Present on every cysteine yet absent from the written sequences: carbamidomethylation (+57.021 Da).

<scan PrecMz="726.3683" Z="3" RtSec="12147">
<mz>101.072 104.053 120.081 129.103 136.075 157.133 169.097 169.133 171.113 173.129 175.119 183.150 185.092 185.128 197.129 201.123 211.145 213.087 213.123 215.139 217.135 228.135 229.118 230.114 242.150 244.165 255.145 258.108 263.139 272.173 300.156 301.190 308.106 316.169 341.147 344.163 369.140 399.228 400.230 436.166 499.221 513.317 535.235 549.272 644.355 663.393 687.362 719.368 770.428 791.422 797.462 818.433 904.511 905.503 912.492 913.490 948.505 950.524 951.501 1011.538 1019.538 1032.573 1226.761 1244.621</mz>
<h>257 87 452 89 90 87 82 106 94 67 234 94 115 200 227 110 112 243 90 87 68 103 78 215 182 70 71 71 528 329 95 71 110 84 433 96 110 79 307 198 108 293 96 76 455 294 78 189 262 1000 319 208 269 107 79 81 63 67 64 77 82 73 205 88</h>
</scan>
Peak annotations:
y1	175.12
y2	272.17
y3	400.23
y4	513.32
y5	644.36
y6	791.42
y7	904.51
y8	1032.57
b2	308.11
b3	436.17
b4	535.24
b7	818.43
y2-NH3	255.15
int. PDQ	341.15
int. LGLD	399.23
Imm-Q	101.07
Imm-M	104.05
Imm-F	120.08
Hits: {"FCQVLGLDPDQLFMLQPR": 0.99}
Mods: only the fixed ones
Chemical formula: C98H153N25O27S2
Precursor mass error: +1.0 ppm
Matched intensity: 46%
Residues the ladder does not order: F1-C2, L5-L7, D8-D10

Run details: The biological source of the sample is Homo sapiens. Sample details: material: prostate tissue, FFPE radical prostatectomy; extract: whole cell protein extract, FASP digest; method: super-SILAC spike-in, SAX fractionation, Q Exactive. The proteins had been digested by trypsin. The peptide ions were fragmented by HCD.